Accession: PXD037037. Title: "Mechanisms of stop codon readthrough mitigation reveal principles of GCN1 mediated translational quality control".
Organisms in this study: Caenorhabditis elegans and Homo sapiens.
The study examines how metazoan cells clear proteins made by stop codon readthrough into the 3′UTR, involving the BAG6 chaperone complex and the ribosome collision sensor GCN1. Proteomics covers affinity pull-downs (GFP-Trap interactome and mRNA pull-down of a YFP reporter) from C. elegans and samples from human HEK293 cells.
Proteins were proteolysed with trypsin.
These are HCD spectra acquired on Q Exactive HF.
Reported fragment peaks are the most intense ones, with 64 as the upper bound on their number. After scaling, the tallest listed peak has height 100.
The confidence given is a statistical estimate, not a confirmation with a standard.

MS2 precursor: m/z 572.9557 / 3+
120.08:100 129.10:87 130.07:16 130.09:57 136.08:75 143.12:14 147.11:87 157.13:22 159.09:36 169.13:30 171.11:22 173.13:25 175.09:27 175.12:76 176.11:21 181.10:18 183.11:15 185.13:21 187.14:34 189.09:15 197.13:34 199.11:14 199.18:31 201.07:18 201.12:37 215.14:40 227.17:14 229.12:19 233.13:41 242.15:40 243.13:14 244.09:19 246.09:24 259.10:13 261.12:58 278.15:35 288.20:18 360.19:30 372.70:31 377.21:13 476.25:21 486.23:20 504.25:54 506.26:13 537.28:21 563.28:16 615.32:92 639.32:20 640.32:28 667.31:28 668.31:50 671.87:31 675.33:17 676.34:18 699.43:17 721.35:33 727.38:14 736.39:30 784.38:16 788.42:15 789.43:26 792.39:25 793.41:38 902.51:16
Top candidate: MNELGVTIDEFHRR (very high, 99%)
Mods: none; Elemental formula: C73H117N23O23S; Monoisotopic mass: 1715.8413 Da; Matched intensity: 23%; Bonds covered: 7 of 13; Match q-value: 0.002; From protein: GOLD domain-containing protein (tmed-1, Q21336); Residues: 143-156; Species: Caenorhabditis elegans; Order not fixed by the main ion series: G5-V6, T7-D9, E10-R13
Fragment annotation: {"120.08": "imm F", "175.12": "y(1)+", "246.09": "b(2)+", "372.70": "y(5)++", "537.28": "y(8)++", "615.32": "y(10)++", "671.87": "y(11)++", "727.38": "y(12)-H2O++", "736.39": "y(12)++", "793.41": "y(13)++"}